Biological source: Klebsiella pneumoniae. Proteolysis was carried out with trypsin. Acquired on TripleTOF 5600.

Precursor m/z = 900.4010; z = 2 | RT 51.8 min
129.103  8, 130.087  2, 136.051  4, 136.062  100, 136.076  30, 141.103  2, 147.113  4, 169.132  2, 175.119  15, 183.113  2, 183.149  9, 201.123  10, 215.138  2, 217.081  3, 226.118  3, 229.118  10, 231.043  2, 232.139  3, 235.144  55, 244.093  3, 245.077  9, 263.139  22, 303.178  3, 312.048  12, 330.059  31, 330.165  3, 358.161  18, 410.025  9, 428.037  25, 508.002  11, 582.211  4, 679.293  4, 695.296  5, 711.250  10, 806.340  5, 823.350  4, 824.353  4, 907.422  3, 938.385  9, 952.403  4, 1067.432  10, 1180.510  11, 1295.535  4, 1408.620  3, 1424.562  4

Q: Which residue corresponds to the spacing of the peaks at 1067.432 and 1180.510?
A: The gap is 113.078, which matches leucine or isoleucine (L/I), residue mass 113.084.

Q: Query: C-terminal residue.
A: It is arginine (R).

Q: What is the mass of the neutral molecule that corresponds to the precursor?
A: M = (m/z − 1.00728) × 2 = 1798.787 Da.

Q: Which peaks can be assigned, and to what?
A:
- 235.144: a2
- 136.076: immonium Y
- 263.139: b2
- 358.161: int IDE
- 175.119: y1
- 1180.510: y7
- 711.250: y3
- 1067.432: y6
- 824.353: y4
- 1424.562: y9
- 952.403: y5
- 303.178: y2

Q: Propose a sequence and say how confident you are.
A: YVIDELDQIC(gsh)QR (highly likely, 90%)

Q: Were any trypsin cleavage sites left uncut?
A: Zero missed sites.

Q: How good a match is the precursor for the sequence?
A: Since the calculated m/z is 900.4006, the error works out to +0.5 ppm.

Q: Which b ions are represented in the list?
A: b2.

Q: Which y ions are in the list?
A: y1, y2, y3, y4, y5, y6, y7 and y9.